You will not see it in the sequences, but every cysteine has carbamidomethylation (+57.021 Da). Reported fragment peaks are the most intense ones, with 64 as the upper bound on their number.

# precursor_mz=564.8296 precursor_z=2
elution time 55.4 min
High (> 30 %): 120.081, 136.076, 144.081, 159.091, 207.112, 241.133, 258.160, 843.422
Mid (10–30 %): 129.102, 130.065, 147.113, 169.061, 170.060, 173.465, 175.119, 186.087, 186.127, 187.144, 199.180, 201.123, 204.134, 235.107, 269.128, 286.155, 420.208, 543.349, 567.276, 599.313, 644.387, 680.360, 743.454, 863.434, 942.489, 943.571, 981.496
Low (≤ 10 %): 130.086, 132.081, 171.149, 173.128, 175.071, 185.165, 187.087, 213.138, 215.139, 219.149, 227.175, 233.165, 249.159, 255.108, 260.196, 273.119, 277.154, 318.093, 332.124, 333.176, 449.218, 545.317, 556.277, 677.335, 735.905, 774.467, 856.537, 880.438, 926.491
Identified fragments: imm W = 159.091 | y8 = 943.571 | y5 = 644.387 | y6 = 743.454 | y1 = 175.119 | b2 = 186.087 | b2-NH3 = 169.061 | y7 = 856.537 | y4 = 545.317 | b3-H2O = 255.108 | b3 = 273.119
Possible identities:
1. GQSLVVWAIR (prob. 0.90)
Mods: none
Precursor mass error: -0.4 ppm
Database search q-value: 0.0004
Probably mixed in: WVYLFSEGK, charge 2, m/z 564.79; its peaks: y1 = 147.113 | y2 = 204.134 | b2 = 286.155 | y3 = 333.176 | y4 = 420.208 | b3 = 449.218 | y5 = 567.276 | y6 = 680.360 | y7 = 843.422 | y8 = 942.489

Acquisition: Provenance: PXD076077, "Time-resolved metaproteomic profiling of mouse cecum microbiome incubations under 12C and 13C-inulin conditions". Proteolytic enzyme: trypsin. Note that the data were acquired on Orbitrap Fusion with HCD fragmentation.